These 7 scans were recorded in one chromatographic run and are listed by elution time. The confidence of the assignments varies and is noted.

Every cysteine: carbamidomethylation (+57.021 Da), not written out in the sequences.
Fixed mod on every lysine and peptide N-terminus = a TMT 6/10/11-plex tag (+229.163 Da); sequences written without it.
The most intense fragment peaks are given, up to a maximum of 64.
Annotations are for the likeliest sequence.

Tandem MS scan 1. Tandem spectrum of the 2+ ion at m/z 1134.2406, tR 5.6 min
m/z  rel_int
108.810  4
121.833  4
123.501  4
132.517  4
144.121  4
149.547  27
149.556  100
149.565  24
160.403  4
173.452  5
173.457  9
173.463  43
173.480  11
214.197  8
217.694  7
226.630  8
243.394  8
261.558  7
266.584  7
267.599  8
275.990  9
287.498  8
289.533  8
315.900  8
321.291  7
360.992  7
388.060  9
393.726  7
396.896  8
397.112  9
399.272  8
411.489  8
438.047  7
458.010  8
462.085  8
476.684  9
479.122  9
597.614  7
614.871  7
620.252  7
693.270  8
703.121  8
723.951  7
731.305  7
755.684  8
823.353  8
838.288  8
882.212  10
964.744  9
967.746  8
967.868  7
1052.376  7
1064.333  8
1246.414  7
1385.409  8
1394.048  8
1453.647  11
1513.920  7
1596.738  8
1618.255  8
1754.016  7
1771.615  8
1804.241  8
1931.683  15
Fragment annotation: nothing assigned
Peptide: not identified

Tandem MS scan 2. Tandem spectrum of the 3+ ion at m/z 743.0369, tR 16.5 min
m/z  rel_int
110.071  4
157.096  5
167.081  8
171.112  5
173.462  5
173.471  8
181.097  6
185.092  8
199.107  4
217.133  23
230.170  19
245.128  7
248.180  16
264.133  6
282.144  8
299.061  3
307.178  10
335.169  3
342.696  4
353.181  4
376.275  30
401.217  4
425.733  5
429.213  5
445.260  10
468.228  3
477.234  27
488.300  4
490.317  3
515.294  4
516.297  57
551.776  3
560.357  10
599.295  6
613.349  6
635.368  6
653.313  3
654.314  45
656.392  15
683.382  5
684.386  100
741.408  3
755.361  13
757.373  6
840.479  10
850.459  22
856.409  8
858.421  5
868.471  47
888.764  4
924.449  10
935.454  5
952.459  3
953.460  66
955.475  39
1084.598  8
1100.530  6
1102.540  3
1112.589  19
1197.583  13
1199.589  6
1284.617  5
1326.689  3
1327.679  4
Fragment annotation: nothing assigned
Peptide: unassigned

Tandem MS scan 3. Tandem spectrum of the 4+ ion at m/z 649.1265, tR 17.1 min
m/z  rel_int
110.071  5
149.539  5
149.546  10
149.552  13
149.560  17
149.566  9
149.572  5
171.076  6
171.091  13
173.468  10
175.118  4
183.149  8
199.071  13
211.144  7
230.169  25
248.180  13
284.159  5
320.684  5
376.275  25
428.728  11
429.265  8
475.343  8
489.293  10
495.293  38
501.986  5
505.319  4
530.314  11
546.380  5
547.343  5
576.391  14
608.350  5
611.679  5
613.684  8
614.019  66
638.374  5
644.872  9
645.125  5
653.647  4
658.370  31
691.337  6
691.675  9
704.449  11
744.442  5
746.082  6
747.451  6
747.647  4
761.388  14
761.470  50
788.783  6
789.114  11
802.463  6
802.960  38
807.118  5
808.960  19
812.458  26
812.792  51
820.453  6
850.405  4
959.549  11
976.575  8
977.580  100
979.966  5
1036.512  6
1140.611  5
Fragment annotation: nothing assigned
Peptide: not identified

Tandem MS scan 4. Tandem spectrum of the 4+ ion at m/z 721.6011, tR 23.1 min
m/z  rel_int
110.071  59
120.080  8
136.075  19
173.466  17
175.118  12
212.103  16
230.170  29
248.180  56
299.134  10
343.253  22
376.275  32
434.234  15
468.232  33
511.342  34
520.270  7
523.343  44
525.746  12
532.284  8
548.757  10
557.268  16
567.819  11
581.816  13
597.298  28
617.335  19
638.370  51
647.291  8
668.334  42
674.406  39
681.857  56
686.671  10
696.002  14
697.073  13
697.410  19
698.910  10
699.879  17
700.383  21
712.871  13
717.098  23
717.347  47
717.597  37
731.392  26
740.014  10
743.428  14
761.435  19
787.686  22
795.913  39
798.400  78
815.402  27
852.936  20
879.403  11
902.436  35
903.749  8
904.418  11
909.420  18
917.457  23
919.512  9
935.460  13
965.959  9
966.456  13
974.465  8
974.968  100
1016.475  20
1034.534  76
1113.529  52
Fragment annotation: nothing assigned
Peptide: unidentified

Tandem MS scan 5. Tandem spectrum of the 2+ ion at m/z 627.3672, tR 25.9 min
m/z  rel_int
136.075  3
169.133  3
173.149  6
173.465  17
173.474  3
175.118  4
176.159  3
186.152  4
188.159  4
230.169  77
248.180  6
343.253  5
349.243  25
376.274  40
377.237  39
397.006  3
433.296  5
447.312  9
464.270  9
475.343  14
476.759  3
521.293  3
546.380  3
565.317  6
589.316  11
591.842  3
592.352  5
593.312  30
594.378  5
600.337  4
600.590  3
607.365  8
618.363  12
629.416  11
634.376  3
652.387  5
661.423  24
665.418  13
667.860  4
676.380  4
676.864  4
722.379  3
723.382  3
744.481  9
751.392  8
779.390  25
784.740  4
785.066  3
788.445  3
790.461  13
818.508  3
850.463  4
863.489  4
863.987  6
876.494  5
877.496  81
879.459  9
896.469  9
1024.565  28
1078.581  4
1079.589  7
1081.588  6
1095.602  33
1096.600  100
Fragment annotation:
230.169  cleaved tag
349.243  a1+
377.237  b1+
447.312  y2+
589.316  b3+
594.378  y3+
618.363  parent-H2O++
665.418  y4+
788.445  int(PDAFK)
877.496  y6+
Peptide: FPDAFKA, unlikely, 25%

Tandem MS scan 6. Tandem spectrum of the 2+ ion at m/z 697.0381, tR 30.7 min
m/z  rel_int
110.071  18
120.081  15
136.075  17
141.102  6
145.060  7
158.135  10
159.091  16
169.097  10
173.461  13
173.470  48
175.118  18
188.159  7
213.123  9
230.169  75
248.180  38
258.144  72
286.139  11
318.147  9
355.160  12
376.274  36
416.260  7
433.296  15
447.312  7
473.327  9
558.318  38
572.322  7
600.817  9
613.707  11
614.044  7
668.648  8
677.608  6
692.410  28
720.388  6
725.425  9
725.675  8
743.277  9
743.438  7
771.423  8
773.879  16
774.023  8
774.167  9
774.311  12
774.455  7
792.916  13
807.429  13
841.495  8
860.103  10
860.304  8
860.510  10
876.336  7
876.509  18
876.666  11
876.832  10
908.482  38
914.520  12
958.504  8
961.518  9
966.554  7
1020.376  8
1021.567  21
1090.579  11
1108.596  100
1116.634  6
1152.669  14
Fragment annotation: nothing assigned
Peptide: unidentified

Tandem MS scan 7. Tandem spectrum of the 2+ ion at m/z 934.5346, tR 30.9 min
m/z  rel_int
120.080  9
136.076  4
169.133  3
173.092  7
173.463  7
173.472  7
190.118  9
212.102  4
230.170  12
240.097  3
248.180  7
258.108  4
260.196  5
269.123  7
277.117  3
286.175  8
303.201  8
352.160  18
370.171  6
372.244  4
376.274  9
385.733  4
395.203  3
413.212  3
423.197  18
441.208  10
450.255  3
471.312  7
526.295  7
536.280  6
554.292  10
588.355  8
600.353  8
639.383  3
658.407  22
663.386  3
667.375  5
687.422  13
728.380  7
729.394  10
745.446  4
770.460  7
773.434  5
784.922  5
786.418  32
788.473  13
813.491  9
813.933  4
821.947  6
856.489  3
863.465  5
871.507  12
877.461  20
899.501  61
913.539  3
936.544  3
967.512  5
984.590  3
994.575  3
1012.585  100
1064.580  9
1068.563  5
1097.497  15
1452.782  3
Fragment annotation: nothing assigned
Peptide: not identified

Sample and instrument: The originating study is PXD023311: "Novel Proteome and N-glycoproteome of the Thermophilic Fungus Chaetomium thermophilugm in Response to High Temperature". The biological source of the sample is Thermochaetoides thermophila. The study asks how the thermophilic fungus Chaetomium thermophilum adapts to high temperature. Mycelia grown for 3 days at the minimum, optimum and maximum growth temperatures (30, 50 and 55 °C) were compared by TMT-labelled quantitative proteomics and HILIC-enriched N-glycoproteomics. Conditions of this sample: strain: CGMCC 3.17990; material: mycelium; medium: CCM medium; time: 3 days growth; temperature: 30, 50 and 55 °C mixed in one TMT set; fraction: 14. Protease used: trypsin. Acquired on Q Exactive Plus with HCD.